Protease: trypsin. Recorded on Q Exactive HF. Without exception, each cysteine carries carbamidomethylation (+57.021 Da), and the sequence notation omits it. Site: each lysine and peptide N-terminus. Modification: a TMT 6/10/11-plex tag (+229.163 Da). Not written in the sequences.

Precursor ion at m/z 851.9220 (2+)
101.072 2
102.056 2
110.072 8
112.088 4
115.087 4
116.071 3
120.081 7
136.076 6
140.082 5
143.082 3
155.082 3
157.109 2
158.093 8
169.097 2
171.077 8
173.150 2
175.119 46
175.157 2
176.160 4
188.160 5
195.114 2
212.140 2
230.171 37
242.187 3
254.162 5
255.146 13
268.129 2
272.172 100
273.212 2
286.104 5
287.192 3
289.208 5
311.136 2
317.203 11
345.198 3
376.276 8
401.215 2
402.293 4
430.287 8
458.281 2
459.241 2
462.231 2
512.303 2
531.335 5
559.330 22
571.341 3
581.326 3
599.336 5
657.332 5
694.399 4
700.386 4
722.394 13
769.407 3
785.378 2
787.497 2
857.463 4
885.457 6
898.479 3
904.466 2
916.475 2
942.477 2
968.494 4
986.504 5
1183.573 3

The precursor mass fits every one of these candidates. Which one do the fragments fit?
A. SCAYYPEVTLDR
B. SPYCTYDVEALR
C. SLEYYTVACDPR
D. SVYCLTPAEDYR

Answer: C, SLEYYTVACDPR.

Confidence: secure
Annotated peaks: imm(E) (102.06), imm(R-NH3) (112.09), imm(Y) (136.08), y1-H2O (157.11), y1-NH3 (158.09), y1 (175.12), intact tag (230.17), y2-H2O (254.16), y2-NH3 (255.15), y2 (272.17), a1 (289.21), b1 (317.20), a2 (402.29), b2 (430.29), a3 (531.34), b3 (559.33), a4 (694.40), b4 (722.39), a5 (857.46), b5 (885.46), b6-H2O (968.49), b6 (986.50)